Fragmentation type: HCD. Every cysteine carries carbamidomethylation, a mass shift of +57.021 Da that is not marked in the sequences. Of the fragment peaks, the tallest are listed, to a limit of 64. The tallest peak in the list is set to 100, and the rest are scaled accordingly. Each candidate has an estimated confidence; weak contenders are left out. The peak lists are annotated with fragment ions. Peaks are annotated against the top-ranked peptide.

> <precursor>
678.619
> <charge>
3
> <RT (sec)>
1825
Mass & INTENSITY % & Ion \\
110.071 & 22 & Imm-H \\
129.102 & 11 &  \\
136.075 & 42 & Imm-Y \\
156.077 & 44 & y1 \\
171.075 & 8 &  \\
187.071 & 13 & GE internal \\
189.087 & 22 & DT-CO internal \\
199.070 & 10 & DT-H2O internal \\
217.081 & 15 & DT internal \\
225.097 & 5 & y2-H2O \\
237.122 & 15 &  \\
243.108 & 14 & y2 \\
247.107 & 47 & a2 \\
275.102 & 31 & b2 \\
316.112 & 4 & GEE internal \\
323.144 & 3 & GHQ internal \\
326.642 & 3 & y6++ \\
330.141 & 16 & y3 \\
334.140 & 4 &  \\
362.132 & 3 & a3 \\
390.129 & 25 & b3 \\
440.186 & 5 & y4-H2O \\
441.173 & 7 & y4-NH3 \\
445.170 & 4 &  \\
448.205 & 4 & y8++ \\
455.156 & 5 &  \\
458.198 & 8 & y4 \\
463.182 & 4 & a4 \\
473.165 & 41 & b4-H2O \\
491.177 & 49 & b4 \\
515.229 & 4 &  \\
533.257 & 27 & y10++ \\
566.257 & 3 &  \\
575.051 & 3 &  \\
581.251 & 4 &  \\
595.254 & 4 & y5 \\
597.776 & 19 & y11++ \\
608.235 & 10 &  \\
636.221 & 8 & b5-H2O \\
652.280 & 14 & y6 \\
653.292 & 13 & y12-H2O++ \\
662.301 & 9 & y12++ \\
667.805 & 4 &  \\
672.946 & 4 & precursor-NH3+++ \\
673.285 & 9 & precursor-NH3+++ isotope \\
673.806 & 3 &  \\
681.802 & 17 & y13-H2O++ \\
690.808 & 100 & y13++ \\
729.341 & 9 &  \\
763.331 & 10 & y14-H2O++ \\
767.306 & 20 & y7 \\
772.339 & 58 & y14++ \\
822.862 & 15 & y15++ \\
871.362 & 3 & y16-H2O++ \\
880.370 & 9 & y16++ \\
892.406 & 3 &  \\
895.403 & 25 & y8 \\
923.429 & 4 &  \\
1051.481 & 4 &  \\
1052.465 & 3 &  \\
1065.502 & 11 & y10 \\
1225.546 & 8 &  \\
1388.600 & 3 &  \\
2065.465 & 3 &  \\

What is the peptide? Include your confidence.
  [Gln->pyro-Glu]-QYDTYGEEGLKDGHQSSH 99%

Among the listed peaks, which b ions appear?
b2, b3 and b4.

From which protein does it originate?
DnaJ homolog subfamily B member 11 (DNAJB11, Q9UBS4), residues 85 to 102.

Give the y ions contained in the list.
y1, y2, y3, y4, y5, y6, y7, y8, y10, y11, y12, y13, y14, y15 and y16.

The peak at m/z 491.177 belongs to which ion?
The peak at m/z 491.177 is the ion b4, which here means the first 4 residues (QYDT), charge 1+.